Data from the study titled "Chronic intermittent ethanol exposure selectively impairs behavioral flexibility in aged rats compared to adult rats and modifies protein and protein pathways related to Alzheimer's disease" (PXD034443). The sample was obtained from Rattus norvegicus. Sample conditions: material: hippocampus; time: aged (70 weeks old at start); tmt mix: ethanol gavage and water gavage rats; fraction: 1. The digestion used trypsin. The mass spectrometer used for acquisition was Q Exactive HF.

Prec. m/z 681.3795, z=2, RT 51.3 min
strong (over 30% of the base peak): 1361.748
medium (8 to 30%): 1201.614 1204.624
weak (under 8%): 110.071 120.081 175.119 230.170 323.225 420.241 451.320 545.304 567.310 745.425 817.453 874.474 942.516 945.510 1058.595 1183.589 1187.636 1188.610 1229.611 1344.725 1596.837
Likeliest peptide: [TMTpro]-DFLHGALER
Probability: 90%
Formula: C55[13C]7H97N15[15N]2O17
Calculated monoisotopic mass: 1360.7424 Da
Backbone bonds with an ion: 7 of 8
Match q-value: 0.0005
Protein: Protein unc-13 homolog A (Unc13a, Q62768)
Residues the ladder does not order: L3-H4
Peak assignments: precursor at 1361.748 | y(8) at 942.516 | imm. H at 110.071 | y(1) at 175.119 | b(6) at 945.510 | b(1) at 420.241 | b(4) at 817.453 | b(5) at 874.474 | b(2) at 567.310 | imm. F at 120.081 | b(7) at 1058.595 | b(8) at 1187.636 | y(5) at 545.304